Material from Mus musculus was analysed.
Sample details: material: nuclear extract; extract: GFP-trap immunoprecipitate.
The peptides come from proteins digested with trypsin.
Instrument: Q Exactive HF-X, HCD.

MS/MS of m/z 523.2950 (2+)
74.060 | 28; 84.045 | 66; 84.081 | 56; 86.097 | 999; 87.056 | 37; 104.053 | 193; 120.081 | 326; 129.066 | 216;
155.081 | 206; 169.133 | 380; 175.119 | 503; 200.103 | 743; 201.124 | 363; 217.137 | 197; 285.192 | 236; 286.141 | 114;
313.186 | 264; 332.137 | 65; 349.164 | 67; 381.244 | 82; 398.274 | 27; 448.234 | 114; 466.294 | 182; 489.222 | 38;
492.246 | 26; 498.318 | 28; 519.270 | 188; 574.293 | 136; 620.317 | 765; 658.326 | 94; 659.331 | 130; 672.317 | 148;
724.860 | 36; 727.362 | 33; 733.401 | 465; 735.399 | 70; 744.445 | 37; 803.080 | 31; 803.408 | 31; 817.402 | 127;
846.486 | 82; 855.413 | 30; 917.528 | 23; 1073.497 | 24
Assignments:
86.097 → imm L/I
620.317 → y6
200.103 → b3
175.119 → y1
733.401 → y7
313.186 → b4
285.192 → a4
129.066 → b2
519.270 → y5
448.234 → y4
846.486 → y8
349.164 → y3
332.137 → y3-NH3
74.060 → imm T
917.528 → y9
Potential peptides: {"GAALITAVACR": "99%"}
Mods: none | Calculated monoisotopic mass: 1044.5750 Da | Mass error: +0.4 ppm | Matched intensity: 59% | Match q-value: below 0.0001 | Neutral mass: 1044.575 Da | Residues the ladder does not order: G1-A2, A9-C10